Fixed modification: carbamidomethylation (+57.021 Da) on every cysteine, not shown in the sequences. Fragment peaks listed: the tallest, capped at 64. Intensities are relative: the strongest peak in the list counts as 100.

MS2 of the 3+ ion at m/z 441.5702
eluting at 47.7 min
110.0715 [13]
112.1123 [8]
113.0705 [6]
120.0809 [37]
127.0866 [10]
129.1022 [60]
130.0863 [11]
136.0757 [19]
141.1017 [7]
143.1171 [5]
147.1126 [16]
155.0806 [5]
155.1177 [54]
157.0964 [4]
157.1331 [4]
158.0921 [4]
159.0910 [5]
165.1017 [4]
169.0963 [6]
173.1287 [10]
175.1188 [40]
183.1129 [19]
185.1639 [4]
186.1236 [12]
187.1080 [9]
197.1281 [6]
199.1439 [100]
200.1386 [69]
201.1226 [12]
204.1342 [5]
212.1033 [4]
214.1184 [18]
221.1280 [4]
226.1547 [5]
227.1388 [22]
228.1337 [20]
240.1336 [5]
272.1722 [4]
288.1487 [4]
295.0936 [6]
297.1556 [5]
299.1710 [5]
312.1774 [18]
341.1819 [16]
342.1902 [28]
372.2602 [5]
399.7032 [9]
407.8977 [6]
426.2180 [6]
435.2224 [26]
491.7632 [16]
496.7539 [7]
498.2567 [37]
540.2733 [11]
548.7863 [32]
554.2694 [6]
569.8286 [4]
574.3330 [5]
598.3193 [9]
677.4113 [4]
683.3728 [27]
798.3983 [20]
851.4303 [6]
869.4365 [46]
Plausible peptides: {"(+26)-TVNIADGKWHR": "high"}
Modified residues: an acetaldehyde adduct on the N-terminus; Cleavages seen: 9 of 10; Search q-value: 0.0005; Protein: Collagen alpha-1(XI) chain (COL11A1, P12107); Residues: 156-166; Stretches of unproven order: G7-K8
Peak labels: y1 at 175.1188; y2 at 312.1774; y3 at 498.2567; y5 at 683.3728; y5²⁺ at 342.1902; y6 at 798.3983; y6²⁺ at 399.7032; y7 at 869.4365; y7²⁺ at 435.2224; y8²⁺ at 491.7632; y9²⁺ at 548.7863; y10²⁺ at 598.3193; b2 at 227.1388; b3 at 341.1819; y1-NH3 at 158.0921; y7-H2O at 851.4303; y7-H2O²⁺ at 426.2180; y9-NH3²⁺ at 540.2733; a2 at 199.1439; int GK at 186.1236; int NI-CO at 200.1386; int VN at 214.1184; int NI at 228.1337; int NIA at 299.1710; H immonium at 110.0715; W immonium at 159.0910

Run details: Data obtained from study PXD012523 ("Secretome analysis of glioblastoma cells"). Source species: Homo sapiens. Conditions of this sample: strain: LN308 glioblastoma cell line; material: conditioned medium (secretome); medium: serum-free DMEM; extract: ethanol-precipitated proteins, tryptic digest. The digest was prepared with trypsin. Acquisition details: instrument Q Exactive, fragmentation HCD.